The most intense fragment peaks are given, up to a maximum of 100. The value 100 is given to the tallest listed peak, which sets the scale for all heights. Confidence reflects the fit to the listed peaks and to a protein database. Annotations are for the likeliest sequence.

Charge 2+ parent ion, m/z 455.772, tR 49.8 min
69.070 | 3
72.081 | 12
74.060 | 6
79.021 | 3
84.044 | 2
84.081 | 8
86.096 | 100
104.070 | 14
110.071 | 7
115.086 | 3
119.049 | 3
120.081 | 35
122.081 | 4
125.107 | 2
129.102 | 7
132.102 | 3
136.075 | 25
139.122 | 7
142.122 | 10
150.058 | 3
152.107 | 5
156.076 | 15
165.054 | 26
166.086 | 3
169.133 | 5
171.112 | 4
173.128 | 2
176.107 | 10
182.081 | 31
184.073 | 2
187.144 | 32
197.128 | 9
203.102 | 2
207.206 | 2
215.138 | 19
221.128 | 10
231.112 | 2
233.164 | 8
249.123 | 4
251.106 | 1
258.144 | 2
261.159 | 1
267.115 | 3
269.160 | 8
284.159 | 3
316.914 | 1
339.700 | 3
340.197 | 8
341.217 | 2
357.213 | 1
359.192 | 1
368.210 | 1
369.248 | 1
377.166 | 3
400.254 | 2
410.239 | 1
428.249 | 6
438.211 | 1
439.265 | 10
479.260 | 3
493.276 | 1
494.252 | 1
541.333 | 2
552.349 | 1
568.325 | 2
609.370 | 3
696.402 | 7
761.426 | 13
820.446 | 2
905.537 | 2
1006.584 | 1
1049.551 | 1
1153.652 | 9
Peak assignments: 156.076 y1 +H, 269.160 y2 +I, 340.197 y3 +A, 439.265 y4 +V, 552.349 y5 +I, 609.370 y6 +G, 696.402 y7 +S, 215.138 b2 +LT, 359.192 b4 +SG, 339.700 y7-H2O++, 197.128 b2-H2O, 284.159 b3-H2O, 187.144 a2, 171.112 int(GI), 258.144 int(SGI), 341.217 int(GIVA), 357.213 int(SGIV), 72.081 imm V, 74.060 imm T, 86.096 imm L/I, 110.071 imm H
Ranking:
  LTSGIVAIH: confident, 99%
Modifications: none | Calculated mass: 909.5284 Da | Matched intensity: 46% | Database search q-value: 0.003 | Measured neutral mass: 909.529 Da

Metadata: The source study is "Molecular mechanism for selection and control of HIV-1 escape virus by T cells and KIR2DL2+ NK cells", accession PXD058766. Species in the dataset: Homo sapiens and Human immunodeficiency virus 1. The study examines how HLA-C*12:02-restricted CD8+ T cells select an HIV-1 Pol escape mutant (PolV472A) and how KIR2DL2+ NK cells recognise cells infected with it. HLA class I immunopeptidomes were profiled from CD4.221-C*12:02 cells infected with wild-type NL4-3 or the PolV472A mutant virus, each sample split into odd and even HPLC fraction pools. The peptides were analyzed without enzymatic digestion. Spectrometer: Q Exactive HF.